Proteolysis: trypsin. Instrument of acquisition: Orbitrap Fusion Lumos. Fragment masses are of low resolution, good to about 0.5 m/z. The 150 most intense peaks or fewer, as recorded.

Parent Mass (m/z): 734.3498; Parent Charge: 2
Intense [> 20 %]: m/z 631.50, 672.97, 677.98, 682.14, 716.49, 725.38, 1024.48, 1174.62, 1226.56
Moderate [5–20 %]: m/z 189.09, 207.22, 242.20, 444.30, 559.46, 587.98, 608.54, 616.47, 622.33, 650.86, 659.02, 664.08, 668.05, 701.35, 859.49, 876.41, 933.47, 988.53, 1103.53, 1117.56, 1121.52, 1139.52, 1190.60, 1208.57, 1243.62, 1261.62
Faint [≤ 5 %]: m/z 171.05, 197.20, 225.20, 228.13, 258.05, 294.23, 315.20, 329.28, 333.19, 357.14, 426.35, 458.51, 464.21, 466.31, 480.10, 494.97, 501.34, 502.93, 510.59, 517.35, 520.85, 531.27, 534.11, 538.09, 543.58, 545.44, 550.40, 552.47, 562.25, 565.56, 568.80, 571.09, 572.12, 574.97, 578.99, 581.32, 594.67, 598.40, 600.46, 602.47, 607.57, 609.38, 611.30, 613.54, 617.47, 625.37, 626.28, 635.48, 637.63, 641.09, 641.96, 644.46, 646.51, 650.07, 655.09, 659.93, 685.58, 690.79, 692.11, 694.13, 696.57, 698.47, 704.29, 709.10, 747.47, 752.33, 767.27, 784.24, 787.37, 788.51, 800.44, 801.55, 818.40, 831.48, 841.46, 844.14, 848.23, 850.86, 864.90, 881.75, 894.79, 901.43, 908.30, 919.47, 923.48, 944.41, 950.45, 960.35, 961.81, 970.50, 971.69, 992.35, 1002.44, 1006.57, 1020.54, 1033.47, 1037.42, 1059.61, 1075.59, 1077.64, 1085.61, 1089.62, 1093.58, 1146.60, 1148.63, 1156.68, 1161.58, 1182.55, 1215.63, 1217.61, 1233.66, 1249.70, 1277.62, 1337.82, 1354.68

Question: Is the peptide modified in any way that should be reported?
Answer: None.

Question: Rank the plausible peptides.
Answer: LKSDTRSAEEGSTS
Estimated confidence: 99%

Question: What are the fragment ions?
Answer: 189.09 = y2-H2O | 207.22 = y2 | 242.20 = b2 | 329.28 = b3 | 444.30 = b4 | 480.10 = y5 | 545.44 = b5 | 559.46 = b10^2 | 587.98 = b11^2 | 631.50 = b12^2 | 672.97 = b13-H2O^2 | 677.98 = y13^2 | 682.14 = b13^2 | 701.35 = b6 | 725.38 = prec-H2O^2 | 788.51 = b7 | 831.48 = a8 | 859.49 = b8 | 923.48 = y9 | 988.53 = b9 | 1024.48 = y10 | 1089.62 = a10 | 1117.56 = b10 | 1121.52 = y11-H2O | 1139.52 = y11 | 1146.60 = a11 | 1174.62 = b11 | 1208.57 = y12-H2O | 1226.56 = y12 | 1233.66 = a12 | 1243.62 = b12-H2O | 1261.62 = b12 | 1354.68 = y13

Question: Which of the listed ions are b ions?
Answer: b2, b3, b4, b5, b6, b7, b8, b9, b10, b11, b12 and b13.

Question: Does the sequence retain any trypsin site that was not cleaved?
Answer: 2 (after K2 and R6).

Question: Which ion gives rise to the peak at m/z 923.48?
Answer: m/z 923.48 is due to y9, that is, the last 9 residues (RSAEEGSTS), charge 1+.